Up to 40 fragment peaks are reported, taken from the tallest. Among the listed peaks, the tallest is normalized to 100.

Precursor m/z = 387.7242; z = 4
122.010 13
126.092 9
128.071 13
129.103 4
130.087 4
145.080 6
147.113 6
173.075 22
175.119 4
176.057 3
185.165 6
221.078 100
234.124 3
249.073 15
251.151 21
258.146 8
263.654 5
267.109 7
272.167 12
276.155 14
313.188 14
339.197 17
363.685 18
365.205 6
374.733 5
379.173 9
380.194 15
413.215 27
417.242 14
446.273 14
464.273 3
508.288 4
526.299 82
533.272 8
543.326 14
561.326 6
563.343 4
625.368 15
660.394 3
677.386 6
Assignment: RAHVVNVGATPGLTR
Assignment confidence: 99%
Mods: none
Precursor error: -1.0 ppm
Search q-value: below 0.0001
Neutral mass: 1546.868 Da
Residues whose order the peaks leave open: R1-H3, V7-G8, A9-T10, G12-T14
Fragment ions: y1 175.119 | y5-NH3++ 263.654 | y5++ 272.167 | VVN internal 313.188 | b6++ 339.197 | b3 365.205 | b8++ 417.242 | y4 446.273 | b4 464.273 | y5-NH3 526.299 | y5 543.326 | b5 563.343 | b6 677.386

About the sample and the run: Species sampled: Arabidopsis thaliana. Digestion enzyme: trypsin. Setup: Orbitrap Exploris 480, HCD.